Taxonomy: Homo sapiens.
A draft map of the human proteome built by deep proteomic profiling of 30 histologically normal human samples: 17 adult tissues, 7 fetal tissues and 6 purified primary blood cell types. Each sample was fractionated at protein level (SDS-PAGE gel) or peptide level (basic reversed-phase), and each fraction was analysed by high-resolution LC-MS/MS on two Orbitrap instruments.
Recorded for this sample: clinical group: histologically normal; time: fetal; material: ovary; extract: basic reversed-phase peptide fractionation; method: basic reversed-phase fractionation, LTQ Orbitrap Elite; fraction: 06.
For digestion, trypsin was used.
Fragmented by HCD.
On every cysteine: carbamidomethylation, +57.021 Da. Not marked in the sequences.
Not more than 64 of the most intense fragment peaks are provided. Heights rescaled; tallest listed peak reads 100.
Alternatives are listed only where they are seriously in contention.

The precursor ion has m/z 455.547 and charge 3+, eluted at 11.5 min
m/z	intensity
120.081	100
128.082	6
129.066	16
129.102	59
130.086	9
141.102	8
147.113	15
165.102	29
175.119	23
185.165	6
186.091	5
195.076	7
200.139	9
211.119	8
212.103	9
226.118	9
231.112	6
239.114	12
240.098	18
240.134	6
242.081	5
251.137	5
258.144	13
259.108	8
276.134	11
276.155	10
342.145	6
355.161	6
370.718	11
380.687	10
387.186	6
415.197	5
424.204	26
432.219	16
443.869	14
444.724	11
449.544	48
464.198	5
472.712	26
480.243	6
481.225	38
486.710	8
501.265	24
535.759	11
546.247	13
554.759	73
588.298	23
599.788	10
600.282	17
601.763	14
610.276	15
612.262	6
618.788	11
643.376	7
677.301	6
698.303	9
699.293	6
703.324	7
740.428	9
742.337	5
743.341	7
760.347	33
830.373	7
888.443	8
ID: FQEAKGDSPQEK with an M+1 precursor (60%) / FQ(deam)EAKGDSPQEK (30%)
Taxon: Homo sapiens | Neutral mass: 1363.619 Da (M+1 peak)
Marked peaks (first sequence):
120.081	100	imm(F)
128.082	6	unassigned
129.066	16	unassigned
129.102	59	y1-H2O+
130.086	9	y1-NH3+
141.102	8	unassigned
147.113	15	y1+
165.102	29	unassigned
175.119	23	unassigned
185.165	6	unassigned
186.091	5	unassigned
195.076	7	unassigned
200.139	9	unassigned
211.119	8	unassigned
212.103	9	unassigned
226.118	9	unassigned
231.112	6	unassigned
239.114	12	unassigned
240.098	18	unassigned
240.134	6	unassigned
242.081	5	unassigned
251.137	5	y4++
258.144	13	y2-H2O+
259.108	8	b2-NH3+
276.134	11	b2+
276.155	10	y2+
342.145	6	unassigned
355.161	6	PQE internal
370.718	11	unassigned
380.687	10	unassigned
387.186	6	y3-NH3+
415.197	5	unassigned
424.204	26	unassigned
432.219	16	unassigned
443.869	14	unassigned
444.724	11	y8++
449.544	48	p-NH3+++
464.198	5	unassigned
472.712	26	unassigned
480.243	6	y9++
481.225	38	unassigned
486.710	8	unassigned
501.265	24	y4+
535.759	11	unassigned
546.247	13	unassigned
554.759	73	unassigned
588.298	23	y5+
599.788	10	y11-H2O++
600.282	17	unassigned
601.763	14	unassigned
610.276	15	unassigned
612.262	6	unassigned
618.788	11	unassigned
643.376	7	unassigned
677.301	6	unassigned
698.303	9	unassigned
699.293	6	unassigned
703.324	7	y6+
740.428	9	unassigned
742.337	5	y7-H2O+
743.341	7	y7-H2O+ isotope
760.347	33	y7+
830.373	7	unassigned
888.443	8	y8+